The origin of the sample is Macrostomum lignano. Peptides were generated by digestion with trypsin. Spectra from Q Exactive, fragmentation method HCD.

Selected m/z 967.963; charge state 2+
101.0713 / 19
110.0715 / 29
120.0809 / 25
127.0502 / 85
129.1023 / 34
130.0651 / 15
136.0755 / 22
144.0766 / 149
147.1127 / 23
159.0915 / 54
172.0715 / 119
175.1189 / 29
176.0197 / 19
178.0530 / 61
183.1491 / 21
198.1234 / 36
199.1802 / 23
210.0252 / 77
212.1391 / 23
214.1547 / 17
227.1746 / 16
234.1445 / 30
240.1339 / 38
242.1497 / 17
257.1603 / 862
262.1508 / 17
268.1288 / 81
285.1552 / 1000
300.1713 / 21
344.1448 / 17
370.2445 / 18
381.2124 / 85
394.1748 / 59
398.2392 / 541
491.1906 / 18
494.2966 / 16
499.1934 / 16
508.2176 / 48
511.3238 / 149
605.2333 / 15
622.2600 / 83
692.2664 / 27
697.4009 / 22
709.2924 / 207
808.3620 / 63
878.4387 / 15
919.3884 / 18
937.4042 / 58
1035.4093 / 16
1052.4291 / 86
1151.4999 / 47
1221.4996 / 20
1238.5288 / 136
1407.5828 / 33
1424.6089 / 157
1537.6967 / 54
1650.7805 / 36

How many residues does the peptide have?
Residues: 16.

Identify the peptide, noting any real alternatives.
{"[Carbamidomethyl]-NILIWSVDEVSNNC[Carbamidomethyl]SK": "85%"}

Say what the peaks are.
147.1127: y1
234.1445: y2
394.1748: y3
508.2176: y4
622.2600: y5
709.2924: y6
808.3620: y7
937.4042: y8
1052.4291: y9
1151.4999: y10
1238.5288: y11
1424.6089: y12
1537.6967: y13
1650.7805: y14
172.0715: b1
285.1552: b2
398.2392: b3
511.3238: b4
697.4009: b5
129.1023: y1-H2O
491.1906: y4-NH3
605.2333: y5-NH3
692.2664: y6-NH3
919.3884: y8-H2O
1035.4093: y9-NH3
1221.4996: y11-NH3
1407.5828: y12-NH3
268.1288: b2-NH3
381.2124: b3-NH3
494.2966: b4-NH3
144.0766: a1
257.1603: a2
370.2445: a3
199.1802: int IL-CO
227.1746: int IL
300.1713: int IW
344.1448: int VDE
159.0915: imm. W

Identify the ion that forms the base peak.
m/z 285.1552: b2, the first 2 residues (NI), charge 1+.